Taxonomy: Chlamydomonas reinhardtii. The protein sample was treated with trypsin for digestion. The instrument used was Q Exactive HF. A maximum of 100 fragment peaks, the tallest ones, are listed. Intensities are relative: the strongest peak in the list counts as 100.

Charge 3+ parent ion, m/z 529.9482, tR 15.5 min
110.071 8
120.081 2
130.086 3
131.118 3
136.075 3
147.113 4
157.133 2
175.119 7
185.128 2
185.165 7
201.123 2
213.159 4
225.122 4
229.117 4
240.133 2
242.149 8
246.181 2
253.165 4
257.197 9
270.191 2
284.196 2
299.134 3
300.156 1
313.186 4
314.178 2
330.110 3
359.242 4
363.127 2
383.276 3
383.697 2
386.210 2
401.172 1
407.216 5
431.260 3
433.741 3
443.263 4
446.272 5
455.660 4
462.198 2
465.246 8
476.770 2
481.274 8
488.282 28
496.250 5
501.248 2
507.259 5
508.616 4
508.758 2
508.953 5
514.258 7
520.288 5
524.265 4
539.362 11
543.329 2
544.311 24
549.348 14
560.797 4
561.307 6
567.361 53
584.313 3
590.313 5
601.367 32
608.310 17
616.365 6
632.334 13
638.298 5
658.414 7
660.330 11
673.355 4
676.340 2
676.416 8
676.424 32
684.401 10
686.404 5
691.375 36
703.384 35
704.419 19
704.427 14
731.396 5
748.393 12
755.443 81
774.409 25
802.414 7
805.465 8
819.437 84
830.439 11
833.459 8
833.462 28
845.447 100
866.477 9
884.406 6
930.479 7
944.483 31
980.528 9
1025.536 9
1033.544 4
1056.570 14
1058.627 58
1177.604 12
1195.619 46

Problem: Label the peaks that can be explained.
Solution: y1 = 147.113 | y2 = 246.181 | y5 = 507.259 | y6 = 608.310 | b2 = 270.191 | b3 = 383.276 | b5 = 567.361 | b6 = 704.419 | b7 = 833.462 | b8 = 980.528 | b11 = 1195.619 | y1-NH3 = 130.086 | y5-CH4SO = 443.263 | y6-CH4SO = 544.311 | y7-CH4SO = 691.375 | b2-NH3 = 253.165 | b5-H2O = 549.348 | b6-H2O = 686.404 | b10-H2O²⁺ = 560.797 | b11-H2O = 1177.604 | a5 = 539.362 | a6 = 676.424 | a7 = 805.465 | p-CH4SO³⁺ = 508.616 | imm H = 110.071 | imm F = 120.081 | p-CH4SO³⁺ 13C = 508.953

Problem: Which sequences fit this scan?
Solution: IRIPSHEFTGGM[Oxidation]VK (99%)

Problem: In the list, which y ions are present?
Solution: y1, y2, y5 and y6.

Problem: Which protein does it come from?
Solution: Uncharacterized protein (CHLRE_01g051500v5, A8HNG8), residues 55 to 68.